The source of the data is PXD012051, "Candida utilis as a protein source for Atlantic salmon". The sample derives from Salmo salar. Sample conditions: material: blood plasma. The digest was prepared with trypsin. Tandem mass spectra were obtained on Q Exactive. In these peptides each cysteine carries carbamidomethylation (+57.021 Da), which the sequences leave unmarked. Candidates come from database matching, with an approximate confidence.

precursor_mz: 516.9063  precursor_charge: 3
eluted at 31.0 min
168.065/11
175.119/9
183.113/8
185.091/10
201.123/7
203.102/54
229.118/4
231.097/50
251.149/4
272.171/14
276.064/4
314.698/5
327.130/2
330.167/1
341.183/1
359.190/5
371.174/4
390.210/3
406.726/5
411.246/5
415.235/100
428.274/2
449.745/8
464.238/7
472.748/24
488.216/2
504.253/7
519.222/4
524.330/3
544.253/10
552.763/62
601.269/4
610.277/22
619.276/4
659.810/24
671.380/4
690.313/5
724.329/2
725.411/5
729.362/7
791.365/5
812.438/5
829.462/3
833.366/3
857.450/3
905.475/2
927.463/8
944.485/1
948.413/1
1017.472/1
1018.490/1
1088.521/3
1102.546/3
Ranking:
  TEVDCN[Deamidated]SNSLRPR	near certain
PTMs: deamidation on N6
Chemical formula: C60H101N21O25S
Calculated monoisotopic mass: 1547.6998 Da
Matched intensity: 82%
Backbone bonds with an ion: 10 of 12
Observed mass: 1547.697 Da
Order not shown by the fragments: S7-N8, S9-L10
Peaks accounted for:
mz,ion
175.12,y1
272.17,y2
428.27,y3
314.70,y5++
829.46,y7
415.24,y7++
944.49,y8
472.75,y8++
552.76,y9++
610.28,y10++
659.81,y11++
724.33,y12++
231.10,b2
330.17,b3
411.25,y3-NH3
524.33,y4-NH3
725.41,y6-NH3
812.44,y7-NH3
406.73,y7-NH3++
927.46,y8-NH3
464.24,y8-NH3++
544.25,y9-NH3++
601.27,y10-H2O++
203.10,a2
183.11,int. SL-H2O
201.12,int. SL
229.12,int. EV
276.06,int. DC